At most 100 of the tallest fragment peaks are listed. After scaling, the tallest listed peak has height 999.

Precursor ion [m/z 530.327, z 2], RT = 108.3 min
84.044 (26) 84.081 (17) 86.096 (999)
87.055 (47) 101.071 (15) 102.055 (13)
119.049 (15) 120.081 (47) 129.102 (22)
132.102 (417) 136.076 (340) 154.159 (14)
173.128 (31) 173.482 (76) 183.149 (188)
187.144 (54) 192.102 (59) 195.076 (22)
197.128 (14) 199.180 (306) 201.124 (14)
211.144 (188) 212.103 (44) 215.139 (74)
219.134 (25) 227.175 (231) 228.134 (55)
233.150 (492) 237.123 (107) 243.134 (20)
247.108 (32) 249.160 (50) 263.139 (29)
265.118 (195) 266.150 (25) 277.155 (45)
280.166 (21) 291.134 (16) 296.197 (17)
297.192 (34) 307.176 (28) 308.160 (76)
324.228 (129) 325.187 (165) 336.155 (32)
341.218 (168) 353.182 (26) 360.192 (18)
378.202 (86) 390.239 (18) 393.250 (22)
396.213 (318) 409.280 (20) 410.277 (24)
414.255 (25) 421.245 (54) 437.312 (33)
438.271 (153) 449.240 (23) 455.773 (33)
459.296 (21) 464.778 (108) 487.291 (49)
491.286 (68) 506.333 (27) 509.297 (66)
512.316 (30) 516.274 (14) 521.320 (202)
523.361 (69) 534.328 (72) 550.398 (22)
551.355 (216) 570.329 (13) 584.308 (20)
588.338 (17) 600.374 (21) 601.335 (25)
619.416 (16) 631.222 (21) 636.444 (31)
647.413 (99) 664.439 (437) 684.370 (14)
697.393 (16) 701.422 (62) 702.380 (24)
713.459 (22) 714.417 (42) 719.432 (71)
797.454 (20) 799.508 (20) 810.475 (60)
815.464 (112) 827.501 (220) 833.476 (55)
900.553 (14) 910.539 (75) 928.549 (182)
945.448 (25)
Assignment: LLNPLIYTL
Est. probability: 0.20
Could also be: LLNPIIYTL (prob. 0.20); LINPLIYTI (prob. 0.20); ILNPIIYTL (prob. 0.20)
These differ only by I and L, which have the same mass.
Peak labels, taking the likeliest candidate: y1 = 132.102; y2 = 233.150; y3 = 396.213; y4 = 509.297; y6 = 719.432; y7 = 833.476; b2 = 227.175; b3 = 341.218; b4 = 438.271; b5 = 551.355; b6 = 664.439; b7 = 827.501; b8 = 928.549; y2-H2O = 215.139; y3-H2O = 378.202; y4-H2O = 491.286; y6-H2O = 701.422; y7-H2O = 815.464; b4-NH3 = 421.245; b5-NH3 = 534.328; b6-NH3 = 647.413; b7-NH3 = 810.475; b8-H2O = 910.539; a2 = 199.180; a4 = 410.277; a5 = 523.361; a6 = 636.444; a7 = 799.508; a8 = 900.553; p-H2O^2 = 521.320; internal PL-CO = 183.149; internal PL = 211.144; internal NP = 212.103; internal LN = 228.134; internal YT-CO = 237.123; internal YT-H2O = 247.108; internal IY-CO = 249.160; internal YT = 265.118; internal IY = 277.155; internal PLI = 324.228; internal LNP = 325.187; internal LIY = 390.239; internal PLIY = 487.291; internal PLIYT = 588.338; imm. L/I = 86.096; imm. N = 87.055; imm. Y = 136.076

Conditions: Species sampled: Homo sapiens. Sample conditions: run type: fraction series; strain: SK-N-MC expressing HLA-A*02:01; material: cells; health: Ewing sarcoma; treatment: interferon gamma; dose: 100 IU/mL; time: 24 h; extract: HLA class I peptides (bb7.2 immunoprecipitation); fraction: 9. No enzymatic digestion preceded the measurement of these peptides. Spectra were acquired by HCD fragmentation; the instrument was Orbitrap Fusion.